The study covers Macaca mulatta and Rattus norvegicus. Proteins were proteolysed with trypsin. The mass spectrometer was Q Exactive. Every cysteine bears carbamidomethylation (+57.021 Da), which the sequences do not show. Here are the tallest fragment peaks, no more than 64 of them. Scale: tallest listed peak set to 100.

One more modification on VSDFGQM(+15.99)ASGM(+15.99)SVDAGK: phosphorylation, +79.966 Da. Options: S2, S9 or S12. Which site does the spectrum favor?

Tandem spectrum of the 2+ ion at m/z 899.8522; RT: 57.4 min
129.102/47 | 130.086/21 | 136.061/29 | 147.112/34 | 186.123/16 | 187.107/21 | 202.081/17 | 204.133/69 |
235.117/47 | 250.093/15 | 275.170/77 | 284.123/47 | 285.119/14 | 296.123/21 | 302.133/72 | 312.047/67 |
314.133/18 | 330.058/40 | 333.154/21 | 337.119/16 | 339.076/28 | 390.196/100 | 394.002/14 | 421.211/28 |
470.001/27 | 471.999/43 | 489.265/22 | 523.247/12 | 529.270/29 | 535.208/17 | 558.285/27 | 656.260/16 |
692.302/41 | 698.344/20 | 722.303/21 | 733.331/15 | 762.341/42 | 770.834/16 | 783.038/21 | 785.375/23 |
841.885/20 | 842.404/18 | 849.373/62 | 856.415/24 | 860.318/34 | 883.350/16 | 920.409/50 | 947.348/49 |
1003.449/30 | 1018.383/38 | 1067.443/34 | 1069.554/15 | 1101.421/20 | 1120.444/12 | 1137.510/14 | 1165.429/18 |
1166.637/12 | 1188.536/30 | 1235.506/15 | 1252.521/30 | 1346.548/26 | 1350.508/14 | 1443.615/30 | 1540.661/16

Result: site S12, VSDFGQM(+15.99)ASGM(+15.99)S(+79.97)VDAGK. There is a fit between y6 at 656.260 and y8 at 860.318 and S12, and none between y6 at 656.260 and y8 at 860.318 and S9. Take b3 at 302.133, y9 at 947.348 and y10 at 1018.383: this evidence fits S12 and not S2.

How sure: high
Fragment ions:
m/z 129.102: y1-18
m/z 130.086: y1-17
m/z 147.112: y1
m/z 186.123: y2-18
m/z 187.107: b2
m/z 204.133: y2
m/z 275.170: y3
m/z 284.123: b3-18
m/z 302.133: b3
m/z 333.154: internal FGQ
m/z 390.196: y4
m/z 489.265: y5
m/z 558.285: y6-98
m/z 656.260: y6
m/z 762.341: y8-98
m/z 849.373: y9-98
m/z 860.318: y8
m/z 883.350: y9-64
m/z 920.409: y10-98
m/z 947.348: y9
m/z 1018.383: y10
m/z 1067.443: y11-98
m/z 1101.421: y11-64
m/z 1165.429: y11
m/z 1252.521: y13-98
m/z 1350.508: y13